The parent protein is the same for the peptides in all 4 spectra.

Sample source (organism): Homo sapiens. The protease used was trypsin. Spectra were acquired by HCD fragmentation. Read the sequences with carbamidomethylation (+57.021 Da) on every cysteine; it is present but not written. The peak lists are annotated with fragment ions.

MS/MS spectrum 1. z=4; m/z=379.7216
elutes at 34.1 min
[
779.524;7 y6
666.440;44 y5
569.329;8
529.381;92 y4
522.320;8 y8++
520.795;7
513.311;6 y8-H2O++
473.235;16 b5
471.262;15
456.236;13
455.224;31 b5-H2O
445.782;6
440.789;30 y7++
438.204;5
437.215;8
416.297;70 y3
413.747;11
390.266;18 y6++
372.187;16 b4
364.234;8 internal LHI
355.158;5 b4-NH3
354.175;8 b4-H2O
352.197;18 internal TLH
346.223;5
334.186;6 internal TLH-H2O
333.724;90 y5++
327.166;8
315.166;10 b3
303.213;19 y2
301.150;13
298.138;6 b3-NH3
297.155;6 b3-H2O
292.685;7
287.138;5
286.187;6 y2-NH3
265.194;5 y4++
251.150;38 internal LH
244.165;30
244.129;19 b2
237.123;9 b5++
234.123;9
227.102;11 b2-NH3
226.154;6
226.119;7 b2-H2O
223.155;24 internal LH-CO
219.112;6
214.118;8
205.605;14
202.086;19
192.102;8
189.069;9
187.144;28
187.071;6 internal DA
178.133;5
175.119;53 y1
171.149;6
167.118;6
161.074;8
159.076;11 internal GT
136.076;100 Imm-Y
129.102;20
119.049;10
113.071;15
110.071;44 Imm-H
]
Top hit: KDAGTYTLHIIKR [99%]

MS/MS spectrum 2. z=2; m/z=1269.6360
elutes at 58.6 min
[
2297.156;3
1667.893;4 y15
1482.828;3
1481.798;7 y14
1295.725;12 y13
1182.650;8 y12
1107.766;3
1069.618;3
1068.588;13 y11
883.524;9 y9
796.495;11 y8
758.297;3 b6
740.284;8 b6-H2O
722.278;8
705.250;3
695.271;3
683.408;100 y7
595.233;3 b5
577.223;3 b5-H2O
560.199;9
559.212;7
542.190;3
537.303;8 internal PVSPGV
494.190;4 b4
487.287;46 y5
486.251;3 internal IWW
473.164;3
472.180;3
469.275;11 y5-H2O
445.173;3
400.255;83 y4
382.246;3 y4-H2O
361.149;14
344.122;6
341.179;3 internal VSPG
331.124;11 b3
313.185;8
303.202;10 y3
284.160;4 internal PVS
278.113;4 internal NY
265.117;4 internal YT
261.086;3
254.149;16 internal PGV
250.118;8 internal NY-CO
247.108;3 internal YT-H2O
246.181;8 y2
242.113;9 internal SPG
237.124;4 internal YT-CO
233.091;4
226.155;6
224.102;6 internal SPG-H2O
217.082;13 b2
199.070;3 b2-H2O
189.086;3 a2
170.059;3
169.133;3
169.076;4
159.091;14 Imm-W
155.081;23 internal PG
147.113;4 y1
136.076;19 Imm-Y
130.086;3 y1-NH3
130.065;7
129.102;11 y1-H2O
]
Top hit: SENYTYIWWLNGQSLPVSPGVK [99%]

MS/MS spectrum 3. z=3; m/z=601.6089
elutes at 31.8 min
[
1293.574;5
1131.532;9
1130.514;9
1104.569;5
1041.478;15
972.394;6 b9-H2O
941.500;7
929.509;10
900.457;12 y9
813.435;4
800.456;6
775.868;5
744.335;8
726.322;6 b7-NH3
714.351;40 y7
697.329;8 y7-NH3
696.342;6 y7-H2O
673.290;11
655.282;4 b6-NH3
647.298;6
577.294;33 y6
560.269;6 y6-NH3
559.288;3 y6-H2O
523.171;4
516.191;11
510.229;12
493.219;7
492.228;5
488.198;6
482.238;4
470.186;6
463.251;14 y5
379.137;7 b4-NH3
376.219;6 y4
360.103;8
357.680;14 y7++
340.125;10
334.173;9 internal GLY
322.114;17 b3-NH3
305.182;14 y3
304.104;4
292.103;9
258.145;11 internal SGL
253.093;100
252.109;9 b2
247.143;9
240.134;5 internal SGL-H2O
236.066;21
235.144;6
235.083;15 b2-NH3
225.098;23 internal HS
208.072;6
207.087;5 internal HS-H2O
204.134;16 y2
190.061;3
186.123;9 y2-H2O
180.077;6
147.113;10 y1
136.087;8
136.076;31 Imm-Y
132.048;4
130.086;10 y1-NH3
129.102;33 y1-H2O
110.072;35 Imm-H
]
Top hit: NHSGLYACSVHNSATGK [90%]

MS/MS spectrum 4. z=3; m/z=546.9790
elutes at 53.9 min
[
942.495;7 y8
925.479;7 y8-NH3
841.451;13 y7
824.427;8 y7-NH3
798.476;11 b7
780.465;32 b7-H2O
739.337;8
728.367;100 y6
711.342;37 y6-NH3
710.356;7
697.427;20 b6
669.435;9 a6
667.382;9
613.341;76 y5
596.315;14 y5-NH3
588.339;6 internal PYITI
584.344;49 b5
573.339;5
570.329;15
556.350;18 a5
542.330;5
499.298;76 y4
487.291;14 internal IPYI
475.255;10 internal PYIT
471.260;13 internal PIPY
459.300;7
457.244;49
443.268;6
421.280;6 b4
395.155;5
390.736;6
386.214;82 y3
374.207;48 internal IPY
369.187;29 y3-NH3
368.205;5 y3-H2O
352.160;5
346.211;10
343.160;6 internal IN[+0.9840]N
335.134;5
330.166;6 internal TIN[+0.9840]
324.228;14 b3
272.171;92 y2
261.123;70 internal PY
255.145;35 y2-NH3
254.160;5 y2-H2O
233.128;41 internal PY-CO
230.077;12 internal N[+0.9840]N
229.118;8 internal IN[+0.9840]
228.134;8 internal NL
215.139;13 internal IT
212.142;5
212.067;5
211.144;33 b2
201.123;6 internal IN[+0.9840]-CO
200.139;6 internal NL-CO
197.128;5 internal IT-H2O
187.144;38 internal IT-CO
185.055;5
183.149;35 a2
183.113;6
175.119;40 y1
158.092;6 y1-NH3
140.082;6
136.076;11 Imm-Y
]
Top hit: LPIPYITIN[+0.9840]NLNPR [98%]

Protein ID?
Pregnancy-specific beta-1-glycoprotein 9 (PSG9, Q00887).

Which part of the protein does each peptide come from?
KDAGTYTLHIIKR (115-127), LPIPYITINNLNPR (239-252), SENYTYIWWLNGQSLPVSPGVK (266-287), NHSGLYACSVHNSATGK (387-403).

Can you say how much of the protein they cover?
Of 426 residues, they cover 66 (15%).